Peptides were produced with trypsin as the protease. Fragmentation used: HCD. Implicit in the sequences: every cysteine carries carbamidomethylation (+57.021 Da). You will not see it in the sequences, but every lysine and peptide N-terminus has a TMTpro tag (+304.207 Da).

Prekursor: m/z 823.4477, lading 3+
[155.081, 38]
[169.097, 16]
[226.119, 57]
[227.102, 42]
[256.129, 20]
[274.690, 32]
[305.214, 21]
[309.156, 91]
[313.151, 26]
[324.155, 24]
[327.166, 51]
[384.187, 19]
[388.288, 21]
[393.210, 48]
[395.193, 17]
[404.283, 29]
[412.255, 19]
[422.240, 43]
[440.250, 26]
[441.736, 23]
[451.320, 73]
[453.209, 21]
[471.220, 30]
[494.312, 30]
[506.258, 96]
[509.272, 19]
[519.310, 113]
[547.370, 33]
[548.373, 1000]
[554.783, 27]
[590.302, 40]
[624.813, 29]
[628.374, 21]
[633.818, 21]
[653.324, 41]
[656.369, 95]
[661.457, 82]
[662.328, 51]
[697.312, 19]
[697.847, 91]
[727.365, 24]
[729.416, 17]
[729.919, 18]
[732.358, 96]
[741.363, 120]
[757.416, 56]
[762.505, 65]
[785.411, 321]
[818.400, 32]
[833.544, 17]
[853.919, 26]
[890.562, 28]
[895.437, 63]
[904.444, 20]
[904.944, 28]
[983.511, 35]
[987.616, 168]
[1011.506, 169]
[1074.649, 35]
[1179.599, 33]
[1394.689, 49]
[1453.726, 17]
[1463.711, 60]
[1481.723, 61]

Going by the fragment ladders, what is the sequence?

The precursor at m/z 823.4477 with charge 3+ has a neutral mass of 2467.321 Da.

The y ladder begins at 19.018 (water plus a proton) and is read from the C-terminus:
y1 451.320: +432.302 = K(+304.21)
y2 548.373: +97.053 = P
y3 661.457: +113.084 = L/I
y4 762.505: +101.048 = T
y5 833.544: +71.039 = A
y6 890.562: +57.018 = G
y7 987.616: +97.054 = P
y8 1074.649: +87.033 = S
Subtracting the last y ion from MH+: 1393.68 = a gap of unknown composition

The b-ion series, read from the N-terminus, with a start of 1.007 (one proton):
b1 404.283: +403.276 = V with the terminal +304.21
b2 519.310: +115.027 = maybe D
b3 656.369: +137.059 = H
b4 785.411: +129.042 = E
b6 1011.506: +226.095 = perhaps E + P (order unknown)
b8 1179.599: +168.093 = perhaps A + P (order unknown)
b 1394.689: +215.090 = perhaps N + T, or Q + S (order unknown)
b 1481.723: +87.034 = S

Together the steps give V(115.027 Da)HE(226.095 Da)(168.093 Da)(215.090 Da)SPGATLPK, with each open stretch written as its mass. L = Leu or Ile.

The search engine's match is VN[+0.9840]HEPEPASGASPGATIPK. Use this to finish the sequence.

Gap 115.027 -> N[+0.9840] (115.027)
Gap 226.095 -> PE (226.095)
Gap 168.093 -> PA (168.090)
Gap 215.090 -> SGA (215.091)
Its calculated mass is 2467.320 Da, and the precursor gives 2467.321.

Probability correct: 99%
Marked peaks: internal PG (155.081), internal PA (169.097), internal PGA (226.119), internal EP (227.102), internal PAS (256.129), y2++ (274.690), tag ion (305.214), internal PASG (313.151), internal PEP (324.155), internal PGAT (327.166), internal PASGA (384.187), b4++ (393.210), internal PEPA (395.193), b1 (404.283), internal PGATI (440.250), b5++ (441.736), y1 (451.320), internal PASGAS (471.220), y7++ (494.312), b6++ (506.258), b2 (519.310), y2 (548.373), b7++ (554.783), b8++ (590.302), b9-H2O++ (624.813), a3 (628.374), b9++ (633.818), b10-H2O++ (653.324), b3 (656.369), y3 (661.457), b10++ (662.328), b11++ (697.847), y13++ (729.416), y13++ isotope (729.919), b12-H2O++ (732.358), b12++ (741.363), a4 (757.416), y4 (762.505), b4 (785.411), b14++ (818.400), y5 (833.544), b15++ (853.919), y6 (890.562), b16-H2O++ (895.437), b16++ (904.444), b16++ isotope (904.944), a6 (983.511), y7 (987.616), b6 (1011.506), y8 (1074.649), b8 (1179.599), b11 (1394.689), a12 (1453.726), b12-H2O (1463.711), b12 (1481.723)